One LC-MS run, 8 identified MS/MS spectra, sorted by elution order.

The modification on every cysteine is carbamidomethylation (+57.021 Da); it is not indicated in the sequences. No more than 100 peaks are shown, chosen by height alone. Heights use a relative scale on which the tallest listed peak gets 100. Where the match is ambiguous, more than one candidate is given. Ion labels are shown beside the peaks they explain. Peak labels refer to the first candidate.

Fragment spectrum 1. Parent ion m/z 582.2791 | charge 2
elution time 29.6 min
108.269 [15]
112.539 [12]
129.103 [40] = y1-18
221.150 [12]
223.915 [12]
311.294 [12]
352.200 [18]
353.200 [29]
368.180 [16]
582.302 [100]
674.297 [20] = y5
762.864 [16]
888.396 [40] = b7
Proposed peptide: FKVDHCTEK (very likely)
Theoretical neutral mass: 1162.5441 Da; Error: -0.4 ppm; Bonds covered: 2 of 8; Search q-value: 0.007; Species: Saccharomyces cerevisiae; Observed mass: 1162.544 Da

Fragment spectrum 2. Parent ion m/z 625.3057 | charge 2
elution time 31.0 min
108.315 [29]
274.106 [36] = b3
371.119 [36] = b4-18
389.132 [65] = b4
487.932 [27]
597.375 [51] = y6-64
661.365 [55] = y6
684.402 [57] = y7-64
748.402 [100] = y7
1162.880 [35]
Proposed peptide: GDTDISPAAM(ox)KK (very likely)
Theoretical neutral mass: 1248.6020 Da; Error: -4.1 ppm; Bonds covered: 4 of 11; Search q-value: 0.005; Species: Saccharomyces cerevisiae; Observed mass: 1248.597 Da

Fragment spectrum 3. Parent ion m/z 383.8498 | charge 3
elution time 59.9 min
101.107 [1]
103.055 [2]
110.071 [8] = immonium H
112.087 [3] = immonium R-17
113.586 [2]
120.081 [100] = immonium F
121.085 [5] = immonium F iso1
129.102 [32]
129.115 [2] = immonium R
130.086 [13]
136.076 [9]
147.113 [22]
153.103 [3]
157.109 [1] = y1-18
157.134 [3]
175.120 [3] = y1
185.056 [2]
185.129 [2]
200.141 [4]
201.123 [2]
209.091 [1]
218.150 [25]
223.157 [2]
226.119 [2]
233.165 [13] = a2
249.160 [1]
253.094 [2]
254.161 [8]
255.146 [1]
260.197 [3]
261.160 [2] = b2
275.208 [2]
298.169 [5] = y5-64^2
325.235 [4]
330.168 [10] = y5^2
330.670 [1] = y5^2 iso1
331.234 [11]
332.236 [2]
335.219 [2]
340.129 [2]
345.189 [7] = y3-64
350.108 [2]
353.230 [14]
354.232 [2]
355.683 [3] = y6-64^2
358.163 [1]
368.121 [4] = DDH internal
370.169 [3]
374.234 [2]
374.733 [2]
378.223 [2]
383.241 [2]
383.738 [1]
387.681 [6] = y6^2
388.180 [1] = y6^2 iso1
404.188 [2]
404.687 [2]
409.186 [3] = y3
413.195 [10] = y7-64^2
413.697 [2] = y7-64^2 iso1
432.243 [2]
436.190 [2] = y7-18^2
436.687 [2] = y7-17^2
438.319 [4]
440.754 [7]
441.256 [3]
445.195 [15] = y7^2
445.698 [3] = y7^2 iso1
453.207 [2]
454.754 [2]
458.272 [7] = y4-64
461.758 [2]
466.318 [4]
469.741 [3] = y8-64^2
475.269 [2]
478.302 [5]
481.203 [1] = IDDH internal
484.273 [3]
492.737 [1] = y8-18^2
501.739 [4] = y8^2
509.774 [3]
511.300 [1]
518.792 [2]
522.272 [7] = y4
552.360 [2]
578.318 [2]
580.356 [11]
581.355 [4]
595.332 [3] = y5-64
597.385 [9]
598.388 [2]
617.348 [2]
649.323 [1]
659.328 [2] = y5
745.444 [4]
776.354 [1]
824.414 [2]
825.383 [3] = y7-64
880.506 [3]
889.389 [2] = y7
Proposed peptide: FIDDHIM(ox)SR (near certain)
Theoretical neutral mass: 1148.5284 Da; Error: -0.8 ppm; Bonds covered: 7 of 8; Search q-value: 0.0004; Species: Saccharomyces cerevisiae; Observed mass: 1148.528 Da
Apparently also in the isolation window: RPVLNKGDSSFIAK [z=4] - 147.11 = y1, 218.15 = y2, 254.16 = b2, 331.23 = y3, 353.23 = b3, 478.30 = y4, 580.36 = b5, 824.41 = y8, 880.51 = b8

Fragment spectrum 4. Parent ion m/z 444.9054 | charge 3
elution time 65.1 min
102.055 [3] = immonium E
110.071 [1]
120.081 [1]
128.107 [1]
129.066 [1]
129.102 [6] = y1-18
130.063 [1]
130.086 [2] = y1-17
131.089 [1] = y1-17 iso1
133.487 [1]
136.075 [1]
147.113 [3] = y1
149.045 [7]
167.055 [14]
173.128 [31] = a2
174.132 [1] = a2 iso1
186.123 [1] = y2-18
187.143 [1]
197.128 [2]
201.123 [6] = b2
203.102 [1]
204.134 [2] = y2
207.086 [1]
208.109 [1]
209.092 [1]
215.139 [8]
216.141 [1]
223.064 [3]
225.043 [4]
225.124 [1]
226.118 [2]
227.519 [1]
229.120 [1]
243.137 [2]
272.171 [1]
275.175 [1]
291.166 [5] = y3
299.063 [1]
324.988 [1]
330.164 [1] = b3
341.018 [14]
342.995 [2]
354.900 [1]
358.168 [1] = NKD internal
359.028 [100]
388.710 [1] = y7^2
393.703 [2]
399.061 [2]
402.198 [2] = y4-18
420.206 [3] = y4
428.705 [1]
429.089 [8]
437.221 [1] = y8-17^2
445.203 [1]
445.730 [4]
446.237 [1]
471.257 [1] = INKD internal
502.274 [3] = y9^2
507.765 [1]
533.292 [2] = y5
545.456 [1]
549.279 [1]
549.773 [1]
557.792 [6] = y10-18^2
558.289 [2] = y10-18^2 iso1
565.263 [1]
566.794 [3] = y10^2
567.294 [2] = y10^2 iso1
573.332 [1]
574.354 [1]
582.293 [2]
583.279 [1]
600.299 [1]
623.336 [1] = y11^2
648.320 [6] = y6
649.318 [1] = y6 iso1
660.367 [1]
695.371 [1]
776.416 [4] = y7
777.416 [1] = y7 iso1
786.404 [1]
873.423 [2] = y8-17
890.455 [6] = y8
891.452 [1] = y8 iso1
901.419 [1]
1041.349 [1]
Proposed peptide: SLEINKDIESGK (near certain)
Theoretical neutral mass: 1331.6933 Da; Error: +0.8 ppm; Bonds covered: 11 of 11; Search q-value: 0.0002; Species: Saccharomyces cerevisiae; Observed mass: 1331.694 Da

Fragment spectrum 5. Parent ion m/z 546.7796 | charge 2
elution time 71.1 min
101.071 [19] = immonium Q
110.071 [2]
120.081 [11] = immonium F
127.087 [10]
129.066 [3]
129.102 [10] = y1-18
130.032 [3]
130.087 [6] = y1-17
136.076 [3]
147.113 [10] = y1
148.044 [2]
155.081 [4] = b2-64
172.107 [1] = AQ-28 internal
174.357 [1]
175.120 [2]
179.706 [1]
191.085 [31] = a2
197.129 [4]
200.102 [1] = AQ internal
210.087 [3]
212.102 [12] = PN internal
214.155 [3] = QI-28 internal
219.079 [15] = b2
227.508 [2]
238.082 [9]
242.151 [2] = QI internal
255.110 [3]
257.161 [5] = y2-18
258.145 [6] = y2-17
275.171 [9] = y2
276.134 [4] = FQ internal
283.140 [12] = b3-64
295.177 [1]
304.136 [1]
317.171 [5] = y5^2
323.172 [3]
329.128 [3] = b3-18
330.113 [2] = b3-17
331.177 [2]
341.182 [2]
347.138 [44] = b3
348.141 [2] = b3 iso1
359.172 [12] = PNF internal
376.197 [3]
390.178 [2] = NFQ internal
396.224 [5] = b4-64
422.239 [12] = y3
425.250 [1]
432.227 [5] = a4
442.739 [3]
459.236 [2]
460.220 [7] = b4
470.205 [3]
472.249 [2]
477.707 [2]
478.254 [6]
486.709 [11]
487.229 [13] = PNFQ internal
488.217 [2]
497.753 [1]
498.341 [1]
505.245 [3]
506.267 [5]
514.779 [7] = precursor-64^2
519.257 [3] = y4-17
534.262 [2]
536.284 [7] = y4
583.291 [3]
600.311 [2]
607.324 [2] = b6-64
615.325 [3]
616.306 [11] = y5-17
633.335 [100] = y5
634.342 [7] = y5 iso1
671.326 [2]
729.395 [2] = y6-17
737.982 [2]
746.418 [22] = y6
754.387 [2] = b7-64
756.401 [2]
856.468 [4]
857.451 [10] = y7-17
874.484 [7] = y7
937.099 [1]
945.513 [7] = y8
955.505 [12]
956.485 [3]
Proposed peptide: M(ox)AQIPNFQK (near certain)
Theoretical neutral mass: 1091.5434 Da; Error: +1.2 ppm; Bonds covered: 8 of 8; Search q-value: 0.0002; Species: Saccharomyces cerevisiae; Observed mass: 1091.545 Da

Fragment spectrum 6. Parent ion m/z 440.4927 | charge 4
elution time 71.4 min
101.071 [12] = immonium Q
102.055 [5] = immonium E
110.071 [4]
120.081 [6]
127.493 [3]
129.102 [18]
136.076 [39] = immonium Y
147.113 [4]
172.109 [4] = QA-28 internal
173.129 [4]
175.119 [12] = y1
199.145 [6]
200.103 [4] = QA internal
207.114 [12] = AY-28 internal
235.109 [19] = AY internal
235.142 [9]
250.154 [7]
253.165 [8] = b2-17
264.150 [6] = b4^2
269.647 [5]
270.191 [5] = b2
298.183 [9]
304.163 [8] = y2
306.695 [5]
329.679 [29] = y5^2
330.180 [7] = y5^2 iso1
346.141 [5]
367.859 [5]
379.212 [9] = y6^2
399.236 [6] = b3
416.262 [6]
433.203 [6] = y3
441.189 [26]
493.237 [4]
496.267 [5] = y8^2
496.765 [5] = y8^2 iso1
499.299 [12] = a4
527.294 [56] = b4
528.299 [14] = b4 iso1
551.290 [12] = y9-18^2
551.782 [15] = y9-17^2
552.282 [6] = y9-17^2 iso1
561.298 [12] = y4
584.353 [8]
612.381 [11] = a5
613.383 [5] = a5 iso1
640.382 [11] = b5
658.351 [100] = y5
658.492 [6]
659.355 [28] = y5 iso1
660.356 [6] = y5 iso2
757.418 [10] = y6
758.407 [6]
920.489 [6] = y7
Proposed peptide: IREQIQAYVPKEER (near certain)
Theoretical neutral mass: 1757.9424 Da; Error: -0.4 ppm; Bonds covered: 12 of 13; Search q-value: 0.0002; Species: Saccharomyces cerevisiae; Observed mass: 1757.942 Da

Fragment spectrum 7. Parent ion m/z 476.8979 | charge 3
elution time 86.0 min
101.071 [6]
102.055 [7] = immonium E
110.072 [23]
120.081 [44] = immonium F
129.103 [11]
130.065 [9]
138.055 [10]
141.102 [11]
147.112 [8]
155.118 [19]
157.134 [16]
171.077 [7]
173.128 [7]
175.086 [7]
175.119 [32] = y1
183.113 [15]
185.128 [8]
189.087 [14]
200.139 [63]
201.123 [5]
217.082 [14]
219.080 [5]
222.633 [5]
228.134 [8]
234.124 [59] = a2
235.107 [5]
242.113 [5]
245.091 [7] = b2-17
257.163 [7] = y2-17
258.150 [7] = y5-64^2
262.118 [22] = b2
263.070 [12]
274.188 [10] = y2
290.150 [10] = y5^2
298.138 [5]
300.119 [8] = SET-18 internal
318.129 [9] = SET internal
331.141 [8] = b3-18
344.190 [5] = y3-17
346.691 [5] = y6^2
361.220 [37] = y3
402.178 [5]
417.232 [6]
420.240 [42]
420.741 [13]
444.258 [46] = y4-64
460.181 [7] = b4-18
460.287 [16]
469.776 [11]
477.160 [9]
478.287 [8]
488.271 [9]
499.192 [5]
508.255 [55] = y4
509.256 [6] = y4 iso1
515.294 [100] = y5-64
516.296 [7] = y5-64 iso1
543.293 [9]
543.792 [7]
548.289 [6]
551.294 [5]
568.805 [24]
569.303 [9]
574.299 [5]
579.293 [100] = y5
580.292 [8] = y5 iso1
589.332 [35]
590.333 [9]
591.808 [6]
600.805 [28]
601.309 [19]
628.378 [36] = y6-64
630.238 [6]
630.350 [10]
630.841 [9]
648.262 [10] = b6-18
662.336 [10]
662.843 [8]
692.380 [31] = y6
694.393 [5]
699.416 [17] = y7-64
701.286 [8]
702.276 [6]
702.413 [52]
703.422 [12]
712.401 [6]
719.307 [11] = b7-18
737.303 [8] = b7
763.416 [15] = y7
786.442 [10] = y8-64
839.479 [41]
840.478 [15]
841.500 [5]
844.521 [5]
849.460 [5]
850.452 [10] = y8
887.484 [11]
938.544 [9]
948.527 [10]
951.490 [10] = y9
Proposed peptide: NFSETSALAM(ox)SVR (near certain)
Theoretical neutral mass: 1427.6715 Da; Error: +0.3 ppm; Bonds covered: 10 of 12; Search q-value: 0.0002; Species: Saccharomyces cerevisiae; Observed mass: 1427.672 Da
Apparently also in the isolation window: NIDM(ox)VHLESVVR [z=3] - 228.13 = b2, 460.29 = y4, 589.33 = y5, 702.41 = y6, 839.48 = y7, 938.54 = y8

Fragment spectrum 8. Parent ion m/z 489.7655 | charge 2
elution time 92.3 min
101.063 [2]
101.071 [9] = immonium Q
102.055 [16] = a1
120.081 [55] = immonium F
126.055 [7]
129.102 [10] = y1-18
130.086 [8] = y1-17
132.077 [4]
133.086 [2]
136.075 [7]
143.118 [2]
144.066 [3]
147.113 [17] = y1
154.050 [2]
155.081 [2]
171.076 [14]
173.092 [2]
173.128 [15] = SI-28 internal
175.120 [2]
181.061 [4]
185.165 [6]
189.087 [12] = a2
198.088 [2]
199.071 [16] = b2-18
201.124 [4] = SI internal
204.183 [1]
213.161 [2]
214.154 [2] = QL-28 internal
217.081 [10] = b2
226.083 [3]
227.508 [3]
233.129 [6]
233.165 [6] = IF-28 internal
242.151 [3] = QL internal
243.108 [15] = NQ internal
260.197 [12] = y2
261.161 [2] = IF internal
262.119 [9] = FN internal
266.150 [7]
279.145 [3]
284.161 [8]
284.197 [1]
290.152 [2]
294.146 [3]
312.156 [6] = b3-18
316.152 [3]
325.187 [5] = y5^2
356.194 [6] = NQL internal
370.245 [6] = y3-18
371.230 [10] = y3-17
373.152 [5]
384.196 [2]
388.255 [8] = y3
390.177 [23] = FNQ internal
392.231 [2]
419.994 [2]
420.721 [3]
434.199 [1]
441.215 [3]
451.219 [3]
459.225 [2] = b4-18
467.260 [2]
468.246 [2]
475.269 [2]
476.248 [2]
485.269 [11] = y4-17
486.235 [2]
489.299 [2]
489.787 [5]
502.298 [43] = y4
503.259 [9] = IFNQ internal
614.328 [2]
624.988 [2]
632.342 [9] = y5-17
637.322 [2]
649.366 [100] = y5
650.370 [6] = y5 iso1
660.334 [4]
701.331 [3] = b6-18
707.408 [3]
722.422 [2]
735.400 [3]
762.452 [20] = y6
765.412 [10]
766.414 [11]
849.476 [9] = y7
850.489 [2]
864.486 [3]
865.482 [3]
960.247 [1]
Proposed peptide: ESIFNQLK (near certain)
Theoretical neutral mass: 977.5182 Da; Error: -1.8 ppm; Bonds covered: 7 of 7; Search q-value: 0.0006; Species: Saccharomyces cerevisiae; Observed mass: 977.516 Da

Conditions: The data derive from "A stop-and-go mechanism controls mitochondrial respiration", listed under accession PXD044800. The sample was prepared from Saccharomyces cerevisiae. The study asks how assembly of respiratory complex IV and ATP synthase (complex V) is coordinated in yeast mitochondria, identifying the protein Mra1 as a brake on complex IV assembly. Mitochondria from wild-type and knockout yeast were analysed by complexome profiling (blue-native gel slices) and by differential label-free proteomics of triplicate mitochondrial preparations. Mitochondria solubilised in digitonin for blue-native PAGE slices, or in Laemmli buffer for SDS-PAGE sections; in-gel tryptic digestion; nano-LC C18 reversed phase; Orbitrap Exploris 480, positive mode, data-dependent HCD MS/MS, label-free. Sample conditions: material: mitochondria. Proteolytic enzyme: trypsin. Spectra from Orbitrap Exploris 480.